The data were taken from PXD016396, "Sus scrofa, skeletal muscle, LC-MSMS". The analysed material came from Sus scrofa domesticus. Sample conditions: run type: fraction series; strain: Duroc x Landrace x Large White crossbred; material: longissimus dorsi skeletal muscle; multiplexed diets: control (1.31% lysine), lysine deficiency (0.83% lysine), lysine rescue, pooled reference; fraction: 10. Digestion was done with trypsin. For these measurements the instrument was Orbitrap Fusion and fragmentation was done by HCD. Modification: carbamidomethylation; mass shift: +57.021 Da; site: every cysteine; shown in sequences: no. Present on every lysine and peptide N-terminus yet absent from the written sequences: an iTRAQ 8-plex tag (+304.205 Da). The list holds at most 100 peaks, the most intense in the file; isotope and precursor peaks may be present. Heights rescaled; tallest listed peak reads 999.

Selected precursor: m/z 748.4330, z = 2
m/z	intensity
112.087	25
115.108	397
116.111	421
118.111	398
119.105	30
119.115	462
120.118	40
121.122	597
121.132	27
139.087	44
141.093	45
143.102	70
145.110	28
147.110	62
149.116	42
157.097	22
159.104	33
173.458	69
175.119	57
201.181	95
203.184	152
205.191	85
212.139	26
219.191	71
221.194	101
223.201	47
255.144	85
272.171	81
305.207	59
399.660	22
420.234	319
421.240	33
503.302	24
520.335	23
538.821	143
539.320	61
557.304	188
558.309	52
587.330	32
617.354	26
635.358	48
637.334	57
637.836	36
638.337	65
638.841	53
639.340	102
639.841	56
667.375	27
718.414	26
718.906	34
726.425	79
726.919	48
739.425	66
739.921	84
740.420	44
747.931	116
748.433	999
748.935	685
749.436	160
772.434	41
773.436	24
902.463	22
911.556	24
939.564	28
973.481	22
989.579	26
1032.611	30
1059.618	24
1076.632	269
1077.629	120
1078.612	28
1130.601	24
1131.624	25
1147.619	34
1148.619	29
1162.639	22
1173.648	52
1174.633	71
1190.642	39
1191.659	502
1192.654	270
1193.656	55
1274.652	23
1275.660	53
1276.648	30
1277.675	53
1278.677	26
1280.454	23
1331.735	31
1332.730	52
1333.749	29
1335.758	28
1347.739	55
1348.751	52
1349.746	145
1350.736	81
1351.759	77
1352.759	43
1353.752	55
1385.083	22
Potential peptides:
  DSKPSTPR (98%)
PTMs: only the fixed ones | Elemental formula: C50[13C]14H110N18[15N]2O20 | Calculated mass: 1494.8616 Da | Precursor error: -6.8 ppm | Cleavages seen: 4 of 7 | Measured neutral mass: 1494.851 Da | Residues the ladder does not order: S2-K3, P4-T6
Marked peaks:
748.433	precursor(2+)
748.935	precursor(2+) M+1
121.122	reporter ion
119.115	reporter ion
116.111	reporter ion
118.111	reporter ion
115.108	reporter ion
420.234	b(1)
1076.632	y(7)
557.304	y(5)
749.436	precursor(2+) M+2
538.821	y(7)(2+)
1077.629	y(7) M+1
255.144	y(2)-17
739.921	precursor-17(2+)
272.171	y(2)
739.425	precursor-18(2+)
539.320	y(7)(2+) M+1
175.119	y(1)
558.309	y(5) M+1
740.420	precursor-17(2+) M+1
120.118	reporter ion
421.240	b(1) M+1
119.105	reporter ion
939.564	b(3)
112.087	imm(R-17)
1059.618	y(7)-17